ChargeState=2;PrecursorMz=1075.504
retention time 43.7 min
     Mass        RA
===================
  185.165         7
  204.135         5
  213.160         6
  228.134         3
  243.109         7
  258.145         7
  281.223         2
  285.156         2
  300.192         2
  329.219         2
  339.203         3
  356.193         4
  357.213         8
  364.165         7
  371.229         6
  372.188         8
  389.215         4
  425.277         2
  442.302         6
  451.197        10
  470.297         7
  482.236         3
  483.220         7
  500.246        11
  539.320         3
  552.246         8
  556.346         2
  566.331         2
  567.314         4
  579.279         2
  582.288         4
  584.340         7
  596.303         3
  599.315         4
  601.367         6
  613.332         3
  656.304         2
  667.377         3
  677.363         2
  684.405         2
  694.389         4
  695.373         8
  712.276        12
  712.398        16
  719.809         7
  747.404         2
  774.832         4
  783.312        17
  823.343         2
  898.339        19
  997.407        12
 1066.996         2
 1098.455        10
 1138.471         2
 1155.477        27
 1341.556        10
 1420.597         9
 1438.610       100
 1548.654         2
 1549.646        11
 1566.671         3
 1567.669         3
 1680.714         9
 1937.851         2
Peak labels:
185.165  a2
204.135  y2
213.160  b2
228.134  LN internal
243.109  NQ internal
258.145  SGL internal
285.156  GLN internal
300.192  b3
329.219  a4
339.203  b4-H2O
356.193  LNQ internal
357.213  b4
364.165  y3
372.188  SGLN internal
442.302  a5
451.197  y4
470.297  b5
552.246  y5
556.346  a6
566.331  b6-H2O
567.314  b6-NH3
584.340  b6
656.304  PWGTVD internal
684.405  a7
694.389  b7-H2O
695.373  b7-NH3
712.276  y6
712.398  b7
719.809  y13^2
774.832  y14-H2O^2
783.312  y7
898.339  y8
997.407  y9
1066.996  precursor-NH3^2
1098.455  y10
1155.477  y11
1341.556  y12
1420.597  y13-H2O
1438.610  y13
1548.654  y14-H2O
1549.646  y14-NH3
1566.671  y14
1567.669  y14 M+1
1680.714  y15
1937.851  y18
Proposed peptide: IVSGLNQPWGTVDAC(cam)TSC(cam)GK
Reliability: secure
Calculated monoisotopic mass: 2148.9932 Da
Cleavages seen: 17 of 19
Source protein: Hydrogenase subunit (hoxU, P74022)
Protein positions: 178-197
Species: Synechocystis sp.
Observed mass: 2148.993 Da
Order not shown by the fragments: I1-V2, G19-K20

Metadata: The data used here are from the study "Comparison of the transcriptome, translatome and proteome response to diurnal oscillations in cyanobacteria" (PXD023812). The sample was prepared from Synechocystis sp. PCC 6803 substr. GT-I. Recorded for this sample: strain: PCC 6803 substrain GT-I; material: cells; medium: BG-11; setting: turbidostat photobioreactor, artificial day-night light regime, 7% CO2. The proteins underwent trypsin digestion. Mass spectrometer Q Exactive HF, fragmentation HCD.